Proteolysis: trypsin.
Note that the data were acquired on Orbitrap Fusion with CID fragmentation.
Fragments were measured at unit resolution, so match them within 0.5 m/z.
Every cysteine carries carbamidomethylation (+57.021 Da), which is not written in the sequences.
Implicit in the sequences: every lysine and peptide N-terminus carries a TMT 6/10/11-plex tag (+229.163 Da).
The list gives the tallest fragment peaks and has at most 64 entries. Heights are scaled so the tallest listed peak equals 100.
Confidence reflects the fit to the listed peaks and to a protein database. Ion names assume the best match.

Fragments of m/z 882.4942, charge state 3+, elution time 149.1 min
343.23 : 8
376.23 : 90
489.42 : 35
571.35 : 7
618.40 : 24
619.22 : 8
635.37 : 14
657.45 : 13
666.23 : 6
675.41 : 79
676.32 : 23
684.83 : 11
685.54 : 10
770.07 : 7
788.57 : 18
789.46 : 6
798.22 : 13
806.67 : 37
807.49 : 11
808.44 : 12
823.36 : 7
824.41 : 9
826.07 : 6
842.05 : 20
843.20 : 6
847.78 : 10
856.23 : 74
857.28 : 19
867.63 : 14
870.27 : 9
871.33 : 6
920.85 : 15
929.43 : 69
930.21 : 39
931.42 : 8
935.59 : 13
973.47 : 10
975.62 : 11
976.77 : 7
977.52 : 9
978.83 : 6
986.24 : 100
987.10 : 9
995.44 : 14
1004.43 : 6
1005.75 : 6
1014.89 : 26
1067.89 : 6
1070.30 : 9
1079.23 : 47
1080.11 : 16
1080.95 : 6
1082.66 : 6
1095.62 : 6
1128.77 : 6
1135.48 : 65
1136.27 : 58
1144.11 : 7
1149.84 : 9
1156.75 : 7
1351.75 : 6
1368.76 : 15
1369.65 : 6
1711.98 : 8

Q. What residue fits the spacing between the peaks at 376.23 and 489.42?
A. The gap comes to 113.19. The residue that fits is leucine or isoleucine (L/I), residue mass 113.08.

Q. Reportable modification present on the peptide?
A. None to report.

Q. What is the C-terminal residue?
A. Lysine (K)

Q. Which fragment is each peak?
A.
- y1, 376.23
- y2, 489.42
- y3, 618.40
- y4, 675.41
- y5, 788.57
- y6, 935.59
- y8, 1149.84
- b1, 343.23
- b3, 571.35
- b8, 1156.75
- b9(2+), 635.37
- b10, 1368.76
- b10(2+), 684.83
- b12(2+), 806.67
- b13(2+), 856.23
- b14(2+), 929.43
- b15(2+), 986.24
- b16(2+), 1014.89
- b17(2+), 1079.23
- b18(2+), 1135.48
- y4-H2O, 657.45
- b10-NH3, 1351.75
- b16-H2O(2+), 1005.75
- b17-H2O(2+), 1070.30
- b15-H2O(2+) or b15-NH3(2+), 977.52
- y3 M+1, 619.22
- y4 M+1, 676.32
- y5 M+1, 789.46
- b10 M+1, 1369.65

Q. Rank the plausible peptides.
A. IDLWNNGNLVQDVFLGEIK [confident, 99%]

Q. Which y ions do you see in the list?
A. y1, y2, y3, y4, y5, y6 and y8.

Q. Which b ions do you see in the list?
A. b1, b3, b8, b9, b10, b12, b13, b14, b15, b16, b17 and b18.

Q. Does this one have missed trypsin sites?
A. None present.